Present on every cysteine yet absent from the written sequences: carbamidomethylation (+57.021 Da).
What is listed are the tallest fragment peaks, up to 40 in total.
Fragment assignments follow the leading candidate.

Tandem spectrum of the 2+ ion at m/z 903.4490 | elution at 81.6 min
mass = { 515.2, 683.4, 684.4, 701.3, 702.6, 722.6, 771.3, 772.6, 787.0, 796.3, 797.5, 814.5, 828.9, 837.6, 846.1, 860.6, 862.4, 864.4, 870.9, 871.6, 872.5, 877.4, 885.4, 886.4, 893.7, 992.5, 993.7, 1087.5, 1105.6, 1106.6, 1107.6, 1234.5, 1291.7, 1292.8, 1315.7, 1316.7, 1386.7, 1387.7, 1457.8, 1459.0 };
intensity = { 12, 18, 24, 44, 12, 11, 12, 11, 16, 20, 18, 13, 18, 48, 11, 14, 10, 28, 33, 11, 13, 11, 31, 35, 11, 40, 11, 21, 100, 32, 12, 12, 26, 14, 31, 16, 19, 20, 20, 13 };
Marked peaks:
864.4 y8
992.5 y9 +K
1105.6 y10 +I
1234.5 y11 +E
1291.7 y12 +G
515.2 b5
814.5 b8 +GEI
1315.7 b12
1386.7 b13 +A
1457.8 b14 +A
787.0 b15(2+) +D
837.6 b16(2+) +T
722.6 y14-H2O(2+)
683.4 b7-H2O or y7-H2O
684.4 b7-NH3 or y7-NH3
701.3 b7 or y7
993.7 y9+i
1106.6 y10+i
1292.8 y12+i
1316.7 b12+i
1459.0 b14+i
Candidates, best first:
1) TENGLGEIKYPLAADTN [confident, 99%]
Modifications: none
Precursor mass error: -0.5 ppm
Share of listed intensity explained: 63%
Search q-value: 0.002
Protein match: Alkyl hydroperoxide reductase subunit AhpC (HNR31_000931, A0A7W0BX40)
Neutral mass: 1804.883 Da
Peptide ends: one end was not made by the enzyme

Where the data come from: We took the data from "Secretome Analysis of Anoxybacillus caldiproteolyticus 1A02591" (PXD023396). The material is from Thermaerobacillus caldiproteolyticus. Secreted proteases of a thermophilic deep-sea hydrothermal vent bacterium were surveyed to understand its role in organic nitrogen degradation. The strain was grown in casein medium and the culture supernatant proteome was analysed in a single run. Recorded for this sample: strain: 1A02591; material: culture supernatant (secretome); medium: casein medium (0.3% casein, 0.2% yeast extract, artificial seawater, pH 7.5); time: 12 h growth at 55°C; extract: TCA/acetone precipitated proteins, trypsin digest; genome: JAEILW000000000. Proteolysis: trypsin. Data were collected with CID fragmentation on LTQ Orbitrap Elite. MS2 resolution: low (0.5 m/z tolerance).